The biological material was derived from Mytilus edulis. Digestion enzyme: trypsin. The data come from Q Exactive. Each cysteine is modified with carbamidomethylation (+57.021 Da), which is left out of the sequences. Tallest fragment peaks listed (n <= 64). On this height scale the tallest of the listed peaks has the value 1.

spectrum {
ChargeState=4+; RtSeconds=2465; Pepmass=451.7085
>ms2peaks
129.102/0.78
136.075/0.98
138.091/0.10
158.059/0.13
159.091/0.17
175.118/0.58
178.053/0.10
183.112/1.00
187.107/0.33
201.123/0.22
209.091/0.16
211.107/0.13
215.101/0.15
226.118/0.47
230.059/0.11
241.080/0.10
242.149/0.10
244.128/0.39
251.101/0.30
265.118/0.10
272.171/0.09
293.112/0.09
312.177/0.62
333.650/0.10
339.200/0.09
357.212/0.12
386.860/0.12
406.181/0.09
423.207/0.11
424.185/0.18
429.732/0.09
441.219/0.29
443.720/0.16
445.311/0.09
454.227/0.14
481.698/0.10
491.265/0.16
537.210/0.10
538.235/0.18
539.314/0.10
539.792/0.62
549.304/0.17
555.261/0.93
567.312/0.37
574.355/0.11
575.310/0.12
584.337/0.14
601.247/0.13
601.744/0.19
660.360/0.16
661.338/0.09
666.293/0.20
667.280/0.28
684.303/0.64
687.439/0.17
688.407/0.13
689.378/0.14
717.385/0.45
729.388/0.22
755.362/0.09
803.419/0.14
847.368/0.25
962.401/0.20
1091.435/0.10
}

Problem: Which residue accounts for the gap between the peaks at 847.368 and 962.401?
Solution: For a gap of 115.033, the match is aspartate (D), with residue mass 115.027.

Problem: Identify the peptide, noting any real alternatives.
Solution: EVDKIQEDYENEHR, probability 0.99

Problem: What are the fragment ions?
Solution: {"175.12": "y1", "312.18": "y2", "441.22": "y3", "555.26": "y4", "684.30": "y5", "847.37": "y6", "424.19": "y6^2", "962.40": "y7", "481.70": "y7^2", "1091.44": "y8", "423.21": "y3-18", "538.24": "y4-17", "666.29": "y5-18", "667.28": "y5-17", "333.65": "y5-18^2", "537.21": "y8-18^2", "601.25": "y9-18^2", "211.11": "b2-18", "454.23": "b4-18", "567.31": "b5-18", "201.12": "a2", "187.11": "internal VD-28", "215.10": "internal VD", "242.15": "internal IQ", "244.13": "internal DK", "265.12": "internal YE-28", "293.11": "internal YE", "357.21": "internal DKI", "136.08": "immonium Y", "601.74": "y9-18^2 iso1"}